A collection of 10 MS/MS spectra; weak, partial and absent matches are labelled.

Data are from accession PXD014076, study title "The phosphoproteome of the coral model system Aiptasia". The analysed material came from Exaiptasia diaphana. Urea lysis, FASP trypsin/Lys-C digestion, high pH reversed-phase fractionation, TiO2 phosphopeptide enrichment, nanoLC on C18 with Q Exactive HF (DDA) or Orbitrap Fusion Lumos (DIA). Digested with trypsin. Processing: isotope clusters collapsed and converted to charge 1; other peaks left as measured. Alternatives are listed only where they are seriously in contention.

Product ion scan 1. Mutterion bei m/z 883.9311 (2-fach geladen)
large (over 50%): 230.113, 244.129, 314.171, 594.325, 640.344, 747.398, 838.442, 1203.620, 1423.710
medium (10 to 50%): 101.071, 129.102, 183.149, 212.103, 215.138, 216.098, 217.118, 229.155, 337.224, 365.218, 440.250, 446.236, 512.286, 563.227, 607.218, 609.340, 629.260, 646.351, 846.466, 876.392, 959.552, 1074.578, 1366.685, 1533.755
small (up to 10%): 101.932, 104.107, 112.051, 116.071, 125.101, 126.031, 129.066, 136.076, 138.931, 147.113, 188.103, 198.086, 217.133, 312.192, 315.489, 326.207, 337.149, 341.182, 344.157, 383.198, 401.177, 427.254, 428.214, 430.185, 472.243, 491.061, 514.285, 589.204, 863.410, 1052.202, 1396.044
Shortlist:
* NTQGYEDLVTSLNNAK, probability 0.99
PTMs: none
Mass error: -0.3 ppm
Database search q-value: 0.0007
Measured neutral mass: 1765.848 Da
Peak annotations:
mz,ion
147.113,y(1)
446.236,y(4)
646.351,y(6)
747.398,y(7)
846.466,y(8)
959.552,y(9)
1074.578,y(10)
1203.620,y(11)
1366.685,y(12)
1423.710,y(13)
216.098,b(2)
344.157,b(3)
401.177,b(4)
129.102,y(1)-H2O
1533.755,y(14)-H2O
198.086,b(2)-H2O
188.103,a(2)
101.071,imm. Q
136.076,imm. Y

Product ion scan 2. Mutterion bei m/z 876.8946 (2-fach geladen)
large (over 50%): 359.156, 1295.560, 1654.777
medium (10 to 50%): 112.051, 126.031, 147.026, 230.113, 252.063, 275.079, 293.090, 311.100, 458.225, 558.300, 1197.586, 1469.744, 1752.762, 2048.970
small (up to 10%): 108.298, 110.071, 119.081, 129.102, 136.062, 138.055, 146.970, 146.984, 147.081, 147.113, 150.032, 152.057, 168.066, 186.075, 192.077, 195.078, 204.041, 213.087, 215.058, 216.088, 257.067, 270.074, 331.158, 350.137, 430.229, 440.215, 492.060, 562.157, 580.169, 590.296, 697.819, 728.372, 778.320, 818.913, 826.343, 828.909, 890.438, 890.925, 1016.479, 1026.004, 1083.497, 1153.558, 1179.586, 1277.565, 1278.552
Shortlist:
* TQEVPDSAVTS[Phospho]PASQR, probability 0.75
* TQEVPDSAVT[Phospho]SPASQR, probability 0.15
Localization is not certain.
Measured neutral mass: 1751.775 Da
Peak annotations (best match):
mz,ion
558.300,y(5)
826.343,y(7)
1295.560,y(12)
697.819,y(13)²⁺
230.113,b(2)
359.156,b(3)
458.225,b(4)
728.372,y(7)-H3PO4
1197.586,y(12)-H3PO4
213.087,b(2)-NH3
440.215,b(4)-H2O
331.158,a(3)
430.229,a(4)

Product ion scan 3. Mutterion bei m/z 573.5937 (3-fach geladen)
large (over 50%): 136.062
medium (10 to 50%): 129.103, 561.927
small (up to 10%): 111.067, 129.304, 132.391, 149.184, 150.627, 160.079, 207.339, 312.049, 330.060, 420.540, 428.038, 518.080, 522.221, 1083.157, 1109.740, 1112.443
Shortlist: not identified
Measured neutral mass: 1717.759 Da

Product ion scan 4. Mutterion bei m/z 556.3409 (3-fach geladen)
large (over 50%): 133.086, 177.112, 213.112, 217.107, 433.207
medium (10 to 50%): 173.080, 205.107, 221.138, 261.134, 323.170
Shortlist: not identified
Measured neutral mass: 1666.001 Da

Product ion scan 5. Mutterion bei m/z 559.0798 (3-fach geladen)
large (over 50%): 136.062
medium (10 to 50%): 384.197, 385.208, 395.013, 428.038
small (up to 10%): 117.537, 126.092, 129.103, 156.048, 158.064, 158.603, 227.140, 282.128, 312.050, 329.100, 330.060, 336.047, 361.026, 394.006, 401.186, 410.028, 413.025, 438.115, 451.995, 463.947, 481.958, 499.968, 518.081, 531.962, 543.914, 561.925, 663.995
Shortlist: unknown
Measured neutral mass: 1674.218 Da

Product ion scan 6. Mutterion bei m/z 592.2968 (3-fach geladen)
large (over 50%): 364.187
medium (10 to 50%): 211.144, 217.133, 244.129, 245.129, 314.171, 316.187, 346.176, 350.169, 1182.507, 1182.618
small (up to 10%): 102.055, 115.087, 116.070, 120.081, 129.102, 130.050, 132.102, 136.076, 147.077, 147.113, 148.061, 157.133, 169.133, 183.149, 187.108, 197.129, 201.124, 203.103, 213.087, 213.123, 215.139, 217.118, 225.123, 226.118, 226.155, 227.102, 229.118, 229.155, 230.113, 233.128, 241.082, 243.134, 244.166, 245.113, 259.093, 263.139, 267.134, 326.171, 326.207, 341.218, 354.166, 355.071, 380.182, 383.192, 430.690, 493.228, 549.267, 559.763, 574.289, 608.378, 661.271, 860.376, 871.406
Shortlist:
* TLEQVAKSC[Carbamidomethyl]VNEDGPK, probability 0.10
* TTQTVTTHAPQT[Phospho]IAPK, probability 0.10
* TTQT[Phospho]VTTHAPQTIAPK, probability 0.05
Measured neutral mass: 1773.869 Da
Peak annotations (best match):
mz,ion
147.113,y(1)
244.166,y(2)
215.139,b(2)
129.102,y(1)-H2O
226.155,y(2)-H2O
197.129,b(2)-H2O
326.171,b(3)-H2O
316.187,a(3)
102.055,imm. E

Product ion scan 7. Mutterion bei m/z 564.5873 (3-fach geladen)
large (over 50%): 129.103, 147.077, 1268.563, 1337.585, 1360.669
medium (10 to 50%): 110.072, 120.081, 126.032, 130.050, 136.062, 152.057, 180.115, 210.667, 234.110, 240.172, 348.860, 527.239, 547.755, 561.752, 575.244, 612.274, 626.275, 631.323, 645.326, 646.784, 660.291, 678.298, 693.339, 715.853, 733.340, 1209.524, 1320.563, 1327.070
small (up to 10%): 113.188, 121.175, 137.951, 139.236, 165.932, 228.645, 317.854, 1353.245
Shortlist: no peptide assigned
Measured neutral mass: 1690.740 Da

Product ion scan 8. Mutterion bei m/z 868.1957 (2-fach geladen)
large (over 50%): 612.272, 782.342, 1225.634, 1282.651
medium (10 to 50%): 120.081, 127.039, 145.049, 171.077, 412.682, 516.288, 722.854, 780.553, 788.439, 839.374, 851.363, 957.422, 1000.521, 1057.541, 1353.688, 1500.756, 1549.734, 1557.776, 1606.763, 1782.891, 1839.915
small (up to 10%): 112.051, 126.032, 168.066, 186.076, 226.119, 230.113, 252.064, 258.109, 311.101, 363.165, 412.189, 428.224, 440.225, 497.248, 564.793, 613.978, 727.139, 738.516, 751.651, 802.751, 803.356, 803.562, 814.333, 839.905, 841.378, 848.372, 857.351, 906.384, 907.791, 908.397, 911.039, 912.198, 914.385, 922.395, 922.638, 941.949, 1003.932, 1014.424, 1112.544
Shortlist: none found
Measured neutral mass: 1734.377 Da

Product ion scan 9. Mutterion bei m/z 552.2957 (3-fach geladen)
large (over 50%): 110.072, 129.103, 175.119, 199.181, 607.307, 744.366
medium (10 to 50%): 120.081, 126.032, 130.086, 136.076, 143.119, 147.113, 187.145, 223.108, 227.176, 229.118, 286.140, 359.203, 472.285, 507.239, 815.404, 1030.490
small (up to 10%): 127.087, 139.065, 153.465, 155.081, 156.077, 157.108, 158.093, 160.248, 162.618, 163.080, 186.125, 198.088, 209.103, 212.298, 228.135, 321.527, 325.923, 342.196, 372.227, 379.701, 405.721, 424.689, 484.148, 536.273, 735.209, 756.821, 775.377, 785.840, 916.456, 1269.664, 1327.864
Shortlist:
* LLLDGINTAHASHHR, probability 0.95
PTMs: none
Mass error: -2.8 ppm
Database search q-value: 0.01
Measured neutral mass: 1653.865 Da
Peak annotations:
mz,ion
175.119,y(1)
536.273,y(4)
607.307,y(5)
744.366,y(6)
815.404,y(7)
916.456,y(8)
1030.490,y(9)
227.176,b(2)
157.108,y(1)-H2O
158.093,y(1)-NH3
507.239,y(9)-NH3²⁺
199.181,a(2)
209.103,int. AH
228.135,int. IN
229.118,int. LD
286.140,int. LDG
110.072,imm. H

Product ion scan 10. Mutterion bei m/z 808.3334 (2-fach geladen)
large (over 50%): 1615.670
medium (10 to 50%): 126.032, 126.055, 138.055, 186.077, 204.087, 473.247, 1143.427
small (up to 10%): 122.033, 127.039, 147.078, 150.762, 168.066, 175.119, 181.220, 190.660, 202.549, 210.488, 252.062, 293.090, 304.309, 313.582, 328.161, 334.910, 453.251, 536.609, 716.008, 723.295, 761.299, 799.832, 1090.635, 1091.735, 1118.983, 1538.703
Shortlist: no reliable match
Measured neutral mass: 1614.652 Da